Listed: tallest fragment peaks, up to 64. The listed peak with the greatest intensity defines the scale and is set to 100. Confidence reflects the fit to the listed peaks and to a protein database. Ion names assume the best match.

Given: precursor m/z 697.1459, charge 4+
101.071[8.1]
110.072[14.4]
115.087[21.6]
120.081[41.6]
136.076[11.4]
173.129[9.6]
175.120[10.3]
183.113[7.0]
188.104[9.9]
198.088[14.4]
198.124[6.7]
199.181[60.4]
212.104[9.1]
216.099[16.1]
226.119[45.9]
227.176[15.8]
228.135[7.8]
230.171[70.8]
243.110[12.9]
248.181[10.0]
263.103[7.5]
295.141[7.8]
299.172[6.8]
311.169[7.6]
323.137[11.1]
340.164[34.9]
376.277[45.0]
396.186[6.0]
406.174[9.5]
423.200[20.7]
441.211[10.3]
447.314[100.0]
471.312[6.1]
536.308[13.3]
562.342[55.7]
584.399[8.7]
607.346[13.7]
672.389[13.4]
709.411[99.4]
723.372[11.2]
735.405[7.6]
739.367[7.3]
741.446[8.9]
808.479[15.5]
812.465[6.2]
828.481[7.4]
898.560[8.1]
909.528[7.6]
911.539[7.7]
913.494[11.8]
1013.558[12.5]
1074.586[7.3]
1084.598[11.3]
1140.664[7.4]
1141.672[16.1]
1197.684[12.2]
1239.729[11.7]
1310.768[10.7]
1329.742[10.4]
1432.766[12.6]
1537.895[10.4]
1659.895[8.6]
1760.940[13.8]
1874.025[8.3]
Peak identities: 101.071 is imm Q; 120.081 is imm F; 188.104 is internal NT-CO; 198.088 is internal NT-H2O; 198.124 is internal PQ-CO; 199.181 is a2; 212.104 is internal NP; 216.099 is internal NT; 226.119 is internal PQ; 227.176 is b2; 228.135 is internal QV; 230.171 is cleaved tag; 243.110 is internal NQ; 263.103 is internal FD; 299.172 is internal QVA; 340.164 is internal NPQ; 376.277 is y1; 441.211 is internal PQNT; 447.314 is y2; 562.342 is y3; 709.411 is y4; 808.479 is y5; 898.560 is b7; 909.528 is y6; 1140.664 is b9; 1239.729 is b10; 1310.768 is b11; 1537.895 is b13
Top hit: LIGDAAK[TMT6plex]NQVALNPQNTVFDAK[TMT6plex] 0.99
Elemental formula: C118[13C]8H207N31[15N]2O37
Intensity explained: 66%
Bond coverage: 12 of 21
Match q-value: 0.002
Protein: Heat shock 70 kDa protein 1A (HSPA1A, P0DMV8)
Location: 50-71
Taxon: Homo sapiens
Observed mass: 2784.554 Da
Order taken from the database: G3-K7, N8-Q9, L12-N13, P14-N16

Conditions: The origin of the sample is Homo sapiens. The sample: strain: iPSC line with NKX2-1 GFP and SFTPC tdTomato reporters; material: iPSC-derived alveolar epithelial type 2 cells; genotype: doxycycline-inducible KRAS G12D in AAVS1; extract: whole proteome; tmt mix: doxycycline vs vehicle. The protein sample was treated with trypsin for digestion. These spectra were measured on Q Exactive HF-X. These are deconvoluted peaks, so an ion of higher charge, the precursor included, can appear at its 1+ m/z.